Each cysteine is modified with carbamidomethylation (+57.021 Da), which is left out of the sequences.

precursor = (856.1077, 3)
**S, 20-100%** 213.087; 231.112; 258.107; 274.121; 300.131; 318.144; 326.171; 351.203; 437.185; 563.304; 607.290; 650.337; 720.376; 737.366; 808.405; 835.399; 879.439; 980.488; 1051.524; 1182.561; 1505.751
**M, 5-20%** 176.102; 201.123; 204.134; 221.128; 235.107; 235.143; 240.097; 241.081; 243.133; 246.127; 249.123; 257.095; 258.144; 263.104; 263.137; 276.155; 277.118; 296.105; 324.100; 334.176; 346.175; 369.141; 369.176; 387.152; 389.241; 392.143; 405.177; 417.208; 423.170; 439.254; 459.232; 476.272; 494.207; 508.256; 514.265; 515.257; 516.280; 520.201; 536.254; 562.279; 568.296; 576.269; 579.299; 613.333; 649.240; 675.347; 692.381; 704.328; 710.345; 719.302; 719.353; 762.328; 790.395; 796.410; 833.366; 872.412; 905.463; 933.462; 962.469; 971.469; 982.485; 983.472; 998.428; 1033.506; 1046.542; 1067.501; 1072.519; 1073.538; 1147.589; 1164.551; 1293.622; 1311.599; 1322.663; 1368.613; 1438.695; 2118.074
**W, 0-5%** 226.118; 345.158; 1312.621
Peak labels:
y2 +GK 204.13
y3 +F 351.20
y3^2 176.10
y4 +Y 514.27
y5 +V 613.33
y8 +SGD 872.41
y10 +TV 1072.52
y12 +HL 1322.66
y13^2 +D 719.35
y19 2118.07
b2 +FT 249.12
y3-NH3 334.18
y6-H2O 710.35
b2-H2O 231.11
b3-H2O 318.14
a2 221.13
Candidate peptides: {"FTSIPDLLELDHLTVSGDVYFGK": "high, 99%"}
Modifications: none
Formula: C119H180N26O37
Error: +0.4 ppm
Share of listed intensity explained: 16%
Cleavages seen: 10 of 22
Source protein: UTP--glucose-1-phosphate uridylyltransferase (A0A3Q0KM39)
Protein positions: 452-474
Taxon: Schistosoma mansoni
Observed mass: 2565.301 Da
Stretches of unproven order: F1-T2, S3-I4, P5-L10, H12-L13, T14-V15, S16-D18, G22-K23

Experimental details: Sample species: Schistosoma mansoni. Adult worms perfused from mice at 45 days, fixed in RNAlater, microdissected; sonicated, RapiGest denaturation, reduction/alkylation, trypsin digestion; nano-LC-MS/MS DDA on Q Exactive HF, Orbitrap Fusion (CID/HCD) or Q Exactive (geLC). Protease: trypsin.